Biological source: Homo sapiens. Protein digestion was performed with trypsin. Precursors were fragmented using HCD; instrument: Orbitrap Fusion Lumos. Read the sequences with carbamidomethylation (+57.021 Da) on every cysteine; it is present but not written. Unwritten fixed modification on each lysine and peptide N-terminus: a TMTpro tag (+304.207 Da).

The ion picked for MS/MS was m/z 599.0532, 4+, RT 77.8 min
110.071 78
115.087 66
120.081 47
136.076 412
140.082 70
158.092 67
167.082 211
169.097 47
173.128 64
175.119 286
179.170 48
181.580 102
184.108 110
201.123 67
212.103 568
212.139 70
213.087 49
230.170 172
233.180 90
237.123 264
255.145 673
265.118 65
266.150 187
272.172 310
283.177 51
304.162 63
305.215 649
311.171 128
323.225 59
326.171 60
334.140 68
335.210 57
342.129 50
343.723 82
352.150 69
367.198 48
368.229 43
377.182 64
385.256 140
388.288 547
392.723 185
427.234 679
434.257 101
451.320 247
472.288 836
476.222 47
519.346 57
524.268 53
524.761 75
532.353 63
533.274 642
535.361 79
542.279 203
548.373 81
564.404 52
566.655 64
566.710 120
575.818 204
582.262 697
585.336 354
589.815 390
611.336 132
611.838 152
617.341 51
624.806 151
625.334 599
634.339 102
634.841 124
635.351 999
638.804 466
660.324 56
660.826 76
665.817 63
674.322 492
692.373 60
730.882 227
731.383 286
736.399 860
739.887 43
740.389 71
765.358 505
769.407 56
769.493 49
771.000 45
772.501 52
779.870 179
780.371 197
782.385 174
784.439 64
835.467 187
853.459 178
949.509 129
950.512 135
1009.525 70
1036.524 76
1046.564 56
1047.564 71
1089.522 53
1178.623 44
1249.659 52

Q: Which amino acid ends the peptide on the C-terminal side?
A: That is arginine (R).

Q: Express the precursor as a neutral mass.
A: 2392.184 Da. Working: subtract the proton mass 1.00728 from the m/z, then multiply by 4.

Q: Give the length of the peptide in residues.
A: 18 residues.

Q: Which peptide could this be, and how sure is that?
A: ARHDS(ph)PDLAPNVTYSLPR
Match probability: 0.99

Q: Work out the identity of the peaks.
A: imm(H) (110.07) | imm(Y) (136.08) | y1-NH3 (158.09) | internal-AP (169.10) | internal-VT-CO (173.13) | y1 (175.12) | internal-PN-CO (184.11) | internal-VT (201.12) | internal-PN (212.10) | internal-PD (213.09) | internal-TY-CO (237.12) | y2-NH3 (255.15) | internal-TY (265.12) | y2 (272.17) | whole tag (305.22) | internal-PNV (311.17) | internal-PDL (326.17) | internal-TYS-H2O (334.14) | b3++ (335.21) | internal-TYS (352.15) | y3-NH3 (368.23) | y3 (385.26) | b4++ (392.72) | b5-H3PO4++ (427.23) | y4 (472.29) | b5++ (476.22) | b2 (532.35) | b7-H3PO4++ (533.27) | b7++ (582.26) | b8-H3PO4++ (589.82) | y5-H2O (617.34) | b9-H3PO4++ (625.33) | y5 (635.35) | b8++ (638.80) | b9++ (674.32) | b11-H3PO4++ (730.88) | b11-H3PO4++ iso1 (731.38) | y6 (736.40) | b11++ (779.87) | b11++ iso1 (780.37) | b4 (784.44) | y7 (835.47) | b5-H3PO4 (853.46) | y8 (949.51) | b6-H3PO4 (950.51) | y9 (1046.56) | y9 iso1 (1047.56) | b8-H3PO4 (1178.62) | b9-H3PO4 (1249.66)

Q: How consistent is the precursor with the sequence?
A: Calculation gives m/z 599.0538, hence an error of -1.0 ppm.

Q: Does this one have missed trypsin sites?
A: 1, on the C-terminal side of R2.

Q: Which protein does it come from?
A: BUD13 homolog (BUD13, Q9BRD0), residues 267 to 284.